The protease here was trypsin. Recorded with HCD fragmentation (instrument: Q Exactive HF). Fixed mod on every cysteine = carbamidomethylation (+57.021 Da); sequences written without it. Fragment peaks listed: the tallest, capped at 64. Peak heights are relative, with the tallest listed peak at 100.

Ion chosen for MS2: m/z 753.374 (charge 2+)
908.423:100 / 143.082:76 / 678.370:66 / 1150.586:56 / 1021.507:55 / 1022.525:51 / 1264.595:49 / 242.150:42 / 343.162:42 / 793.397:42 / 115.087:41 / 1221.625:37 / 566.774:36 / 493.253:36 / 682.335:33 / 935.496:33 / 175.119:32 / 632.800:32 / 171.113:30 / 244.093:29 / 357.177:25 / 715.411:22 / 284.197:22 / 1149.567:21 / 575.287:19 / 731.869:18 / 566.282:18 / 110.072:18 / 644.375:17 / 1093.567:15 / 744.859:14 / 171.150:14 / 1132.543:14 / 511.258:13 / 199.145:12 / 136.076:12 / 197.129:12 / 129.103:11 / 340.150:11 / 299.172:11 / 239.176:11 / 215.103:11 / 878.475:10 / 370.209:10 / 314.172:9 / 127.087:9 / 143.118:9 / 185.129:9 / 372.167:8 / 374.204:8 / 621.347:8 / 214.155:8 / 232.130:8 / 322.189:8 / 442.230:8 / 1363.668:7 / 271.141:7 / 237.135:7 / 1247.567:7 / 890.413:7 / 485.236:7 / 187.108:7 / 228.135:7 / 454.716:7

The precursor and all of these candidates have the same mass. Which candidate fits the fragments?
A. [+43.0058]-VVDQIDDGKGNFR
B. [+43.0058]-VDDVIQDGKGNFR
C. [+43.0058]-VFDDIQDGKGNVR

Pick A, [+43.0058]-VVDQIDDGKGNFR. Matching the b and y ions to the spectrum gives 20 for A, 9 for B and 4 for C.

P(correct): 90%
Marked peaks: 908.423 y(8)+, 143.082 b(1)+, 678.370 y(6)+, 1021.507 y(9)+, 1264.595 y(11)+, 242.150 b(2)+, 343.162 VDQ internal, 793.397 y(7)+, 115.087 a(1)+, 566.774 y(10)-NH3++, 493.253 y(4)+, 682.335 y(12)++, 175.119 y(1)+, 632.800 y(11)++, 244.093 DQ internal, 357.177 b(3)+, 1149.567 y(10)+, 575.287 y(10)++, 566.282 y(10)-H2O++, 744.859 prec-NH3++, 1132.543 y(10)-NH3+, 511.258 y(9)++, 215.103 VD internal, 621.347 y(5)+, 214.155 a(2)+, 322.189 y(2)+, 1363.668 y(12)+, 1247.567 y(11)-NH3+, 890.413 y(8)-H2O+, 485.236 b(4)+, 187.108 VD-CO internal, 454.716 y(8)++